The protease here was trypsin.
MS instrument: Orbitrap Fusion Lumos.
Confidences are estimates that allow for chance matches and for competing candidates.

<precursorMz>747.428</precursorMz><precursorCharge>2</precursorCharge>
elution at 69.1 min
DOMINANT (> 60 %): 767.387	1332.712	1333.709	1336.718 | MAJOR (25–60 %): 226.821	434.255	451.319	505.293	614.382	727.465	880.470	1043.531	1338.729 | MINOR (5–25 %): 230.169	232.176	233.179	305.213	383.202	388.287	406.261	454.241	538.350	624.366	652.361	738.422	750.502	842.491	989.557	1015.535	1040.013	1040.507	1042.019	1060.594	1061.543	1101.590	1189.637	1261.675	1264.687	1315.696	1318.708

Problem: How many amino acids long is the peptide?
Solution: 7 amino acid residues.

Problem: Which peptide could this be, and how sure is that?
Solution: (tmtpro)-EAFDLYK(tmtpro)
Confidence: near certain
Competing matches: n/a

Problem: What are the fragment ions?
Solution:
305.21 → tag ion
406.26 → a1
434.26 → b1
451.32 → y1
505.29 → b2
614.38 → y2
624.37 → a3
652.36 → b3
727.47 → y3
738.42 → p-H2O 2+
767.39 → b4
842.49 → y4
880.47 → b5
989.56 → y5
1015.54 → a6
1043.53 → b6
1060.59 → y6

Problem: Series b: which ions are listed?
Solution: b1, b2, b3, b4, b5 and b6.